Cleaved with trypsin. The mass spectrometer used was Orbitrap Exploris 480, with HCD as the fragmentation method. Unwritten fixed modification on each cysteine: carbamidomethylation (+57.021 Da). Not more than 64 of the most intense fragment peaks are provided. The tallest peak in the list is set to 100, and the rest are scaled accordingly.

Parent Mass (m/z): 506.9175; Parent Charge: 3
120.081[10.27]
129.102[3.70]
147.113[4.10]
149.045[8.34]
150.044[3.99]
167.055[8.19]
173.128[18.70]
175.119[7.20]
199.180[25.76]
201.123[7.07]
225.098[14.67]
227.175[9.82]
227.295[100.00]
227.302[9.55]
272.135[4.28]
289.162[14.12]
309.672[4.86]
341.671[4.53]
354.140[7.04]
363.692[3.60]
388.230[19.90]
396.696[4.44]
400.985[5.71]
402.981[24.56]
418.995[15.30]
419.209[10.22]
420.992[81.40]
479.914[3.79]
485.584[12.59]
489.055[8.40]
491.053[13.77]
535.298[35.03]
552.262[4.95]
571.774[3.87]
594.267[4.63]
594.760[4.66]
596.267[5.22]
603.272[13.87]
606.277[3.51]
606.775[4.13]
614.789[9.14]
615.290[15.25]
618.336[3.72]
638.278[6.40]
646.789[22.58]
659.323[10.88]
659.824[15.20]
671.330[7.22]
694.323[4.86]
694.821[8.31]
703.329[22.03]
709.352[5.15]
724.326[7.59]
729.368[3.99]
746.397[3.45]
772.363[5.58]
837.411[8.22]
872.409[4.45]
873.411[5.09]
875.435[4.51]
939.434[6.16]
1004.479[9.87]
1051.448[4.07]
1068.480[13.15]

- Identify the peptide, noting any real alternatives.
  {"ILSHEEQM[Oxidation]FVNR": "99%"}

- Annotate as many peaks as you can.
  imm(F) 120.081, y1 175.119, a2 199.180, b2 227.175, y2-NH3 272.135, y2 289.162, y5-CH4SO^2 309.672, y5^2 341.671, internal-SHE 354.140, y3 388.230, b7^2 419.209, p-CH4SO^3 485.584, y4 535.298, y9-H2O^2 594.267, y9-NH3^2 594.760, y9^2 603.272, y10-CH4SO^2 614.789, y5-CH4SO 618.336, y10-NH3^2 638.278, y10^2 646.789, y11-CH4SO^2 671.330, y11-H2O^2 694.323, y11-NH3^2 694.821, y11^2 703.329, b6 709.352, y6-CH4SO 746.397, b7 837.411, y7-CH4SO 875.435, y7 939.434, y8-CH4SO 1004.479, y8-NH3 1051.448, y8 1068.480